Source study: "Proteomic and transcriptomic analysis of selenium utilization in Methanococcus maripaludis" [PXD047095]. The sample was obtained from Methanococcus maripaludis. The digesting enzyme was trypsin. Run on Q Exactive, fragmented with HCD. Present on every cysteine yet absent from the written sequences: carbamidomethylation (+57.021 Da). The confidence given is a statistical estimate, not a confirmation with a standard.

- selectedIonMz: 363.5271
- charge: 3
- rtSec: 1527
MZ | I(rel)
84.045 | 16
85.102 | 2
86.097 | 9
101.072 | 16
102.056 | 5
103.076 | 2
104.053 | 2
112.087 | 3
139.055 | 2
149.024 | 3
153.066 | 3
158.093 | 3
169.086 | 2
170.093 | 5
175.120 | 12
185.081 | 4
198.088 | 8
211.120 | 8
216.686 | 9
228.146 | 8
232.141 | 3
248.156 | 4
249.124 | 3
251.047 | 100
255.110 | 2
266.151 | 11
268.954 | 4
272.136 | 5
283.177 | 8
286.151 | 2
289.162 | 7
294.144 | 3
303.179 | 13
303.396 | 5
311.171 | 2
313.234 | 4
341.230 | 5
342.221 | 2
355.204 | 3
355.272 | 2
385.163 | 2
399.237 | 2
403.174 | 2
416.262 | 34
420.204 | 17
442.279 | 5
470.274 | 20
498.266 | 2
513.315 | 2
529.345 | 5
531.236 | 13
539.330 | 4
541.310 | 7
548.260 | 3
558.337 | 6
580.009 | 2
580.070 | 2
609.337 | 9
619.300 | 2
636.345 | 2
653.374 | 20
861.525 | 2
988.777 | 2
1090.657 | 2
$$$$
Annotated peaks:
175.120  y1 +R
289.162  y2 +N
420.204  y3 +M
548.260  y4 +Q
619.300  y5 +A
228.146  b2 +AR
341.230  b3 +I
470.274  b4 +E
541.310  b5 +A
158.093  y1-NH3
272.136  y2-NH3
403.174  y3-NH3
531.236  y4-NH3
211.120  b2-NH3
313.234  a3
442.279  a4
513.315  a5
399.237  int. RIE
84.045  imm E-H2O
86.097  imm L/I
101.072  imm Q
102.056  imm E
104.053  imm M
112.087  imm R-NH3
Sequence: ARIEAQMNR (50%); ARLEAQMNR (50%)
The sequence fits with Ile and with Leu.